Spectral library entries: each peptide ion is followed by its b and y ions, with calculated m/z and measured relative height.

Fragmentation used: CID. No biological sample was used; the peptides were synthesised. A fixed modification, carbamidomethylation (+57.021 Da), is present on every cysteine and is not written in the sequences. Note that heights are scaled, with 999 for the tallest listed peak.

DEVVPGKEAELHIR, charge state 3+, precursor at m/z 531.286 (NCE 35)
<peaks>
175.119 -> I=10 y(1)
213.135 -> I=10 y(3)²⁺
245.077 -> I=300 b(2)
269.677 -> I=30 y(4)²⁺
288.203 -> I=20 y(2)
344.145 -> I=380 b(3)
369.716 -> I=30 y(6)²⁺
425.262 -> I=70 y(3)
443.214 -> I=120 b(4)
498.285 -> I=30 y(8)²⁺
538.346 -> I=30 y(4)
575.322 -> I=999 y(10)²⁺
624.857 -> I=440 y(11)²⁺
652.828 -> I=30 b(12)²⁺
667.389 -> I=50 y(5)
674.391 -> I=669 y(12)²⁺
709.370 -> I=20 b(13)²⁺
725.383 -> I=20 b(7)
738.426 -> I=30 y(6)
854.425 -> I=10 b(8)
867.468 -> I=20 y(7)
1054.505 -> I=10 b(10)
</peaks>

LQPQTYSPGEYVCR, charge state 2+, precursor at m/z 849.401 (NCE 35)
<peaks>
597.281 -> I=10 y(4)
728.830 -> I=999 y(12)²⁺
731.372 -> I=40 b(6)
818.404 -> I=30 b(7)
880.398 -> I=80 y(7)
967.430 -> I=90 y(8)
1130.494 -> I=30 y(9)
1231.541 -> I=30 y(10)
1456.653 -> I=80 y(12)
</peaks>

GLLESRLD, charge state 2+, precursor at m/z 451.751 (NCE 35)
<peaks>
134.045 -> I=40 y(1)
171.113 -> I=180 b(2)
247.129 -> I=140 y(2)
284.197 -> I=320 b(3)
328.690 -> I=20 b(6)²⁺
366.698 -> I=999 y(6)²⁺
385.232 -> I=330 b(7)²⁺
403.230 -> I=110 y(3)
413.239 -> I=250 b(4)
423.240 -> I=50 y(7)²⁺
490.262 -> I=500 y(4)
500.271 -> I=60 b(5)
619.305 -> I=819 y(5)
656.373 -> I=230 b(6)
732.389 -> I=579 y(6)
769.457 -> I=300 b(7)
</peaks>

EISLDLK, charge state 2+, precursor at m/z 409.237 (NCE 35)
<peaks>
147.113 -> I=70 y(1)
243.134 -> I=50 b(2)
260.197 -> I=270 y(2)
288.174 -> I=90 y(5)²⁺
375.224 -> I=999 y(3)
488.308 -> I=140 y(4)
558.277 -> I=60 b(5)
575.340 -> I=529 y(5)
</peaks>

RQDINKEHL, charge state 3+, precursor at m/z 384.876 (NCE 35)
<peaks>
132.102 -> I=60 y(1)
200.601 -> I=20 b(3)²⁺
263.653 -> I=20 y(4)²⁺
269.161 -> I=30 y(2)
285.167 -> I=30 b(2)
314.164 -> I=20 b(5)²⁺
320.674 -> I=120 y(5)²⁺
377.216 -> I=579 y(6)²⁺
398.203 -> I=40 y(3)
400.194 -> I=609 b(3)
442.733 -> I=50 b(7)²⁺
498.759 -> I=10 y(8)²⁺
511.262 -> I=999 b(8)²⁺
513.278 -> I=90 b(4)
526.298 -> I=100 y(4)
627.321 -> I=30 b(5)
640.341 -> I=110 y(5)
</peaks>